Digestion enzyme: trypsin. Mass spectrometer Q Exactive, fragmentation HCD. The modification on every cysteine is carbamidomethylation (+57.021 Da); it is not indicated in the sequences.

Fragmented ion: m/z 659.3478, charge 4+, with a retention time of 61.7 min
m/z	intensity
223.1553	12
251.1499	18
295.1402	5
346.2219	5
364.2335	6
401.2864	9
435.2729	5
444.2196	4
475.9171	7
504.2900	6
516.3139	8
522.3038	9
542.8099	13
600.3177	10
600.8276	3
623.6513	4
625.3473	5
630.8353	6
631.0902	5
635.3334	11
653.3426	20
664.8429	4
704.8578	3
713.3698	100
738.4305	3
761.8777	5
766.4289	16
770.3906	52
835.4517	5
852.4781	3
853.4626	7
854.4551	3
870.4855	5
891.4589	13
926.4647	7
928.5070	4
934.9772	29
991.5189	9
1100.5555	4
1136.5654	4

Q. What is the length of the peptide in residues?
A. 22 amino acid residues.

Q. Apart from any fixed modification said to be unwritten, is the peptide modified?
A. Yes. What should be reported: a diglycine remnant of ubiquitin on K9.

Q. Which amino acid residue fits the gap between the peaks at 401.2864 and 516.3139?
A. gap=115.0275; residue=aspartate (D); residue mass=115.0269

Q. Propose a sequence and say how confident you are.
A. HLIASMLSK[+114.0429]NPEDRPSLDDIIR (0.99)

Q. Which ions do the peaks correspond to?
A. 401.2864 is y3+, 516.3139 is y4+, 928.5070 is y8+, 542.8099 is y9++, 600.3177 is y10++, 664.8429 is y11++, 713.3698 is y12++, 475.9171 is y12+++, 770.3906 is y13++, 891.4589 is y14++, 934.9772 is y15++, 623.6513 is y15+++, 991.5189 is y16++, 1100.5555 is y18++, 251.1499 is b2+, 364.2335 is b3+, 435.2729 is b4+, 522.3038 is b5+, 653.3426 is b6+, 766.4289 is b7+, 853.4626 is b8+, 704.8578 is y12-NH3++, 761.8777 is y13-NH3++, 926.4647 is y15-NH3++, 346.2219 is b3-H2O+, 504.2900 is b5-H2O+, 635.3334 is b6-H2O+, 835.4517 is b8-H2O+, 223.1553 is a2+, 625.3473 is a6+, 738.4305 is a7+, 444.2196 is internal SK[+114.0429]N